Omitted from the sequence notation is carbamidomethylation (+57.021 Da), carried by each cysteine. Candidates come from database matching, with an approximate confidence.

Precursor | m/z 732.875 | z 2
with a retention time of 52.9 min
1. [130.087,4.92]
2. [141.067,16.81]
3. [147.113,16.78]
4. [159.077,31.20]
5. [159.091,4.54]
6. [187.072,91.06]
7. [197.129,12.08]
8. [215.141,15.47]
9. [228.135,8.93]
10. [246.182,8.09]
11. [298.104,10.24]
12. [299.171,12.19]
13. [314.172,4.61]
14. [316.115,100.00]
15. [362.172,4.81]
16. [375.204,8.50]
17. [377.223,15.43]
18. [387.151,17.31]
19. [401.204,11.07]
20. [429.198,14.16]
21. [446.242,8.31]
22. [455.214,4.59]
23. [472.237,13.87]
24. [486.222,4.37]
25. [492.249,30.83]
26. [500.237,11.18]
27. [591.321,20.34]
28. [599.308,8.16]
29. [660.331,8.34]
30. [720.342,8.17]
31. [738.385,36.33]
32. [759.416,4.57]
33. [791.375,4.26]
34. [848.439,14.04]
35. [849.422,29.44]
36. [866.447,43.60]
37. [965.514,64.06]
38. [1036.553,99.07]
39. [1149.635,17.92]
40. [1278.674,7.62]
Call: GEEIAVQFVDMVK (high)
PTMs: none
Formula: C65H105N15O21S
Theoretical neutral mass: 1463.7330 Da
Bond coverage: 11 of 12
From protein: D-3-phosphoglycerate dehydrogenase (PHGDH, O43175)
Position in protein: 296-308
Organism: Homo sapiens
Residues whose order the peaks leave open: G1-E2
Interpreted peaks: y1-NH3 (130.087) | y1 (147.113) | a2 (159.077) | b2 (187.072) | VQ internal (228.135) | y2 (246.182) | b3-H2O (298.104) | AVQ internal (299.171) | EIA internal (314.172) | b3 (316.115) | FVD internal (362.172) | VQF internal (375.204) | y3 (377.223) | a4 (401.204) | b4 (429.198) | AVQF internal (446.242) | y4 (492.249) | b5 (500.237) | y5 (591.321) | b6 (599.308) | y6 (738.385) | y7-H2O (848.439) | y7-NH3 (849.422) | y7 (866.447) | y8 (965.514) | y9 (1036.553) | y10 (1149.635) | y11 (1278.674)

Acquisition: Sample source (organism): Homo sapiens. Ion dissociation was performed by HCD.